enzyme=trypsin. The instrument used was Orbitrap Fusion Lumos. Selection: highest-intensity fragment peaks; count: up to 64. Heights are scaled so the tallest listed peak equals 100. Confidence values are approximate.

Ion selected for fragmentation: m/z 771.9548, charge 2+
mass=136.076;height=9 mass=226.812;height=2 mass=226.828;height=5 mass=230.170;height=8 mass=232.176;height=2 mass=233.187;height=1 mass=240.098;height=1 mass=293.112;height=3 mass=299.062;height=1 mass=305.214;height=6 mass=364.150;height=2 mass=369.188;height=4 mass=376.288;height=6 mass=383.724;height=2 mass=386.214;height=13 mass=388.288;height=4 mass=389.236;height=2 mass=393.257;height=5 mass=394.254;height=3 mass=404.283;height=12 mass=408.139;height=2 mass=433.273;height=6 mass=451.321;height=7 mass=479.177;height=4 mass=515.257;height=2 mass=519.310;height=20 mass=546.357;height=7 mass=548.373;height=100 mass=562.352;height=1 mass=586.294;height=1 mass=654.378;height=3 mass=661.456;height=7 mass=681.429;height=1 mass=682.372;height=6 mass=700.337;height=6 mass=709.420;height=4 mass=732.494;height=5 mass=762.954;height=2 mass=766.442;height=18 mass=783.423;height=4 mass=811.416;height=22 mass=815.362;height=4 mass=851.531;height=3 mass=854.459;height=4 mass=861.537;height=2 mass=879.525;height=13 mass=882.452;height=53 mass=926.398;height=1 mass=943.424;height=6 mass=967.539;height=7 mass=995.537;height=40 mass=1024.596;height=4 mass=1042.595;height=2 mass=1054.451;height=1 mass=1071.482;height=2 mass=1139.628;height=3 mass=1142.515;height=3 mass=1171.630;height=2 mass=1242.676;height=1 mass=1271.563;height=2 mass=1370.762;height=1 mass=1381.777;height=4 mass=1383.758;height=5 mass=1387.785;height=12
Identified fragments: y1 +K(tmtpro) (451.321); y2 +P (548.373); y3 +I (661.456); y4 +A (732.494); y5 +E (861.537); y6 +Y (1024.596); y7 +D (1139.628); b1 +(tmtpro)-V (404.283); b2 +D (519.310); b3 +Y (682.372); b4 +E (811.416); b5 +A (882.452); b6 +I (995.537); a1 (376.288); a3 (654.378); a4 (783.423); a5 (854.459); a6 (967.539); precursor-H2O++ (762.954); int YE (293.112); int YEA (364.150); int DYE (408.139); int DYEA (479.177); Y immonium (136.076); whole tag (305.214)
Sequence: (tmtpro)-VDYEAIPK(tmtpro) - 99%
Modified residues: a TMTpro tag on the N-terminus and a TMTpro tag on K8
Elemental formula: C59[13C]14H117N11[15N]4O20
Calculated mass: 1541.8950 Da
Precursor mass error: +0.0 ppm
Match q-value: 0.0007
Residues the ladder does not order: none
Apparently also in the isolation window: (tmtpro)-QLYGLYEAQQDNAEPNR [z=3] - y3 (386.214); y4 (515.257); b2 (546.357); y5 (586.294); y6 (700.337); b3 (709.420); b4 (766.442); y7 (815.362); b5 (879.525); y8 (943.424); b6 (1042.595); y9 (1071.482); y10 (1142.515); b7 (1171.630); b8 (1242.676); y11 (1271.563)